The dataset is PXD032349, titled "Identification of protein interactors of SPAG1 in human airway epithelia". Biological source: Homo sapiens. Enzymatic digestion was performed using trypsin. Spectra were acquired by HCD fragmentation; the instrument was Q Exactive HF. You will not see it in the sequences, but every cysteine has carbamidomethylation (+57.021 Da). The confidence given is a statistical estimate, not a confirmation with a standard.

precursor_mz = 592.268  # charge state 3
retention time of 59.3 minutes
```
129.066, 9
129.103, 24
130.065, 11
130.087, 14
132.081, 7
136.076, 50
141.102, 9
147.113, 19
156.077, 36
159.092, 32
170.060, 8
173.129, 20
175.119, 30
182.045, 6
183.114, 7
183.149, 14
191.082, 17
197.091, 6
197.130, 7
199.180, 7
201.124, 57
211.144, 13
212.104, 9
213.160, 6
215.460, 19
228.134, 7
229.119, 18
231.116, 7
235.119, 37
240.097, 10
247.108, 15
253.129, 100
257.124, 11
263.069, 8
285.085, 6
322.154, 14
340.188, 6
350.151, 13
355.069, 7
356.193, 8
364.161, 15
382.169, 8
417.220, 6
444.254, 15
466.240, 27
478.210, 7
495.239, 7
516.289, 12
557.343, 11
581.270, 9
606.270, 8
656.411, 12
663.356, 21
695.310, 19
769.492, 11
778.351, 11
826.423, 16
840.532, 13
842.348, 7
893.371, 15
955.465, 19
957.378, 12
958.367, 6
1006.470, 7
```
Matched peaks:
136.076 imm. Y
159.092 imm. W
175.119 y1
322.154 a2
350.151 b2
356.193 int QQV
466.240 y3
478.210 b3
581.270 y4
606.270 b4
695.310 y5
778.351 y6-64
842.348 y6
893.371 y7-64
957.378 y7
Hits:
#1 YWQQVIDM(+15.99)NDYQR - 0.99
Monoisotopic mass: 1773.7781 Da; Explained intensity: 26%; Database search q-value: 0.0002; Source protein: UDP-glucose 6-dehydrogenase (UGDH, O60701); Stretches of unproven order: Y1-W2, V5-I6, Y11-Q12